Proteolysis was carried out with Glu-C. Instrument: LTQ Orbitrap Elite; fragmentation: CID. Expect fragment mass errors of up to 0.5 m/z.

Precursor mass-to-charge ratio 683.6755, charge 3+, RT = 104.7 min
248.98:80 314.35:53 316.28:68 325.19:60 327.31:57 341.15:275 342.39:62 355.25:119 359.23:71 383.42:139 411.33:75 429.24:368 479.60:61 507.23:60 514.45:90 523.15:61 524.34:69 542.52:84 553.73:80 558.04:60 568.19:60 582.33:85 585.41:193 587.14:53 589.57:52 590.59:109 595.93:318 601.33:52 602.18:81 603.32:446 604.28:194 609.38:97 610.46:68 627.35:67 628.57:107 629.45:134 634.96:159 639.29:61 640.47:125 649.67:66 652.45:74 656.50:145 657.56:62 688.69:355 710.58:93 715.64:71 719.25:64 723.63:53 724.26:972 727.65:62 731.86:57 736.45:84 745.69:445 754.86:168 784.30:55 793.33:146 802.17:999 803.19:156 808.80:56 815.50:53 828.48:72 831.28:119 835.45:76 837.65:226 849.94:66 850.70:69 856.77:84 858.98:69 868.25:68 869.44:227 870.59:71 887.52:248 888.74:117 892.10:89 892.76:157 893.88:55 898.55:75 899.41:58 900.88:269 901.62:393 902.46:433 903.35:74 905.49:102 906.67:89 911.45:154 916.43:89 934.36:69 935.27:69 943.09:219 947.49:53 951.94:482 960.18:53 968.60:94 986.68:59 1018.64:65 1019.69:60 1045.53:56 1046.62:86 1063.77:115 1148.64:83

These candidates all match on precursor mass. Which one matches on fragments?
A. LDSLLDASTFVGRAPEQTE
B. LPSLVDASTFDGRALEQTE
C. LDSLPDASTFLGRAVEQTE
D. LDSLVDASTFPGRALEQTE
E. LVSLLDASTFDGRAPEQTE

Answer: A (LDSLLDASTFVGRAPEQTE). Counting the matched b and y ions gives 17 for A, 8 for B, 7 for C, 10 for D and 8 for E.

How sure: confident, 99%
Peak annotations:
y15-H2O++: 802.17
b14++: 724.26
b18++: 951.94
y5: 603.32
b4: 429.24
b13++: 688.69
b17++: 900.88
y8: 887.52
y8-H2O: 869.44
y5 iso1: 604.28
y17++: 911.45
b10: 1063.77
y18++: 968.60
b9: 916.43
b17-H2O++: 892.10
b5: 542.52
y2: 248.98
b4-H2O: 411.33
y3-H2O: 359.23
y8-H2O iso1: 870.59
b3: 316.28
y9: 986.68
b8: 815.50